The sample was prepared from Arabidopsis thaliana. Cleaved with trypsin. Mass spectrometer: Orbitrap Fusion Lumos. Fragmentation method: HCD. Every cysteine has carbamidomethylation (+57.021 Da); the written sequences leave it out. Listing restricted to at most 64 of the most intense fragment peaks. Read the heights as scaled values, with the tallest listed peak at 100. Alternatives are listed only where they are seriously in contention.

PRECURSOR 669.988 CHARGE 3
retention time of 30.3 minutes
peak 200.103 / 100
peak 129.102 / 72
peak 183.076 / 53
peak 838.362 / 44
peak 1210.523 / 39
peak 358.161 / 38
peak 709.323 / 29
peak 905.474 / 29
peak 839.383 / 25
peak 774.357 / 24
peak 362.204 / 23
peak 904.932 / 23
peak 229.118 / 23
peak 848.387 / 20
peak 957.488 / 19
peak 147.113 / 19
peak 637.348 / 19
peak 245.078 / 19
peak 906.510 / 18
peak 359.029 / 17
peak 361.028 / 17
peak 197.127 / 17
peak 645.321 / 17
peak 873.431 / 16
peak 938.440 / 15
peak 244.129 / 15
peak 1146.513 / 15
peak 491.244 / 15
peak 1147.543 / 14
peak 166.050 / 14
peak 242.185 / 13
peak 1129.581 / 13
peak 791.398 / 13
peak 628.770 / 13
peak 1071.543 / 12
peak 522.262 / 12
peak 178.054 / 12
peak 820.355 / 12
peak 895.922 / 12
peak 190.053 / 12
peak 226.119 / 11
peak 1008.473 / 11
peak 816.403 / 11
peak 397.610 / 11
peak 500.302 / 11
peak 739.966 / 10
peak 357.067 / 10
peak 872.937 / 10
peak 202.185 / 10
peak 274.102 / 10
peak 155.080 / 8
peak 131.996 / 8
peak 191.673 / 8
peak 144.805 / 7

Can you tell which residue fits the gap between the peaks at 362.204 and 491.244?
Gap 129.040: glutamate (E), residue mass 129.043.

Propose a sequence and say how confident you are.
AQLDELKSDAVEAM(ox)ESQK
Estimated confidence: 99%

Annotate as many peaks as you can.
| m/z | ion |
|---|---|
| 129.102 | y1-H2O |
| 147.113 | y1 |
| 183.076 | b2-NH3 |
| 200.103 | b2 |
| 229.118 | internal-LD |
| 242.185 | internal-LK |
| 245.078 | internal-DE |
| 274.102 | internal-SDA |
| 358.161 | internal-LDE |
| 362.204 | y3 |
| 491.244 | y4 |
| 645.321 | y6-CH4SO |
| 709.323 | y6 |
| 820.355 | y7-H2O |
| 838.362 | y7 |
| 839.383 | y15-H2O 2+ |
| 848.387 | y15 2+ |
| 872.937 | y16-CH4SO 2+ |
| 873.431 | y8-CH4SO |
| 895.922 | y16-H2O 2+ |
| 904.932 | y16 2+ |
| 1008.473 | y9 |
| 1071.543 | b10 |
| 1210.523 | y11 |

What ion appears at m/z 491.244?
The peak at m/z 491.244 is y4: the last 4 residues (ESQK), charge 1+.

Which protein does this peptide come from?
Probable ATP synthase 24 kDa subunit, mitochondrial (At2g21870, Q9SJ12), residues 201 to 218 (not unique: other genes encoding it, 3).

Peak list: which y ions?
y1, y3, y4, y6, y7, y9, y11, y15 and y16.

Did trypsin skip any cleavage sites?
Missed after K7; count 1.